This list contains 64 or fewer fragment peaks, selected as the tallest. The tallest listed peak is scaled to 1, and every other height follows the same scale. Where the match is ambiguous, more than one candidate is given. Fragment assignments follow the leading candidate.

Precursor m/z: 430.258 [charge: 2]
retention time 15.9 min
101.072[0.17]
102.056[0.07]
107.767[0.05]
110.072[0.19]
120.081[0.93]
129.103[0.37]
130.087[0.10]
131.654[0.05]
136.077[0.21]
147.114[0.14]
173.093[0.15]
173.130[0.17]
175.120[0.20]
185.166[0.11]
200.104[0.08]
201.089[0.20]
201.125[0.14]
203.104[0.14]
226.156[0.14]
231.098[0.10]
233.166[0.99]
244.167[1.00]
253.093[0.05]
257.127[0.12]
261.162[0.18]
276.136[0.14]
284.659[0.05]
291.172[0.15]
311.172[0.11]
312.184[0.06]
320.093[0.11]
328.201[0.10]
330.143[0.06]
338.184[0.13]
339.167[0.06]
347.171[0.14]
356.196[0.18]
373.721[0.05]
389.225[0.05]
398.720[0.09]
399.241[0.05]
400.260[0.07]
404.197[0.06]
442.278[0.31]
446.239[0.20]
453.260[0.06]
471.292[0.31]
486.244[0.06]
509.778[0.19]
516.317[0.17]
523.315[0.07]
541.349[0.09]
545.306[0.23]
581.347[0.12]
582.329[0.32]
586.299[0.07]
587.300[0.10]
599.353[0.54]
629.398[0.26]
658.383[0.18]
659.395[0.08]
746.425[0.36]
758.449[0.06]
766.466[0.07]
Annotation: 147.114 [y(1) +K], 244.167 [y(2) +P], 400.260 [y(4) +GV], 471.292 [y(5) +A], 599.353 [y(6) +Q], 746.425 [y(7) +F], 373.721 [y(7)^2+], 261.162 [b(2) +LF], 389.225 [b(3) +Q], 129.103 [y(1)-H2O], 130.087 [y(1)-NH3], 226.156 [y(2)-H2O], 582.329 [y(6)-NH3], 233.166 [a(2)], 200.104 [internal-QA], 257.127 [internal-QAG], 276.136 [internal-FQ], 356.196 [internal-QAGV], 404.197 [internal-FQAG], 101.072 [imm. Q], 120.081 [imm. F]
Best hit: LFQAGVPK
Posterior probability: 99%
Modified residues: none
Molecular formula: C41H66N10O10
Monoisotopic mass: 858.4963 Da
Cleavages seen: 6 of 7
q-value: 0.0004
Protein's organism: Acididesulfobacillus acetoxydans
Measured neutral mass: 858.501 Da
Order not shown by the fragments: G5-V6

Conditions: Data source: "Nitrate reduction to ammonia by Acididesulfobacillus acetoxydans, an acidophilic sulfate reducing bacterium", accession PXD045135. Sample source (organism): Acididesulfobacillus acetoxydans. Sample conditions: strain: DSM 29876; material: cells; medium: anoxic basal medium with glycerol and yeast extract; time: mid-exponential phase; treatment: sulfate as electron acceptor (20 mM sulfate). Proteolytic enzyme: trypsin. MS2 spectra: HCD, acquired on Orbitrap Exploris 480.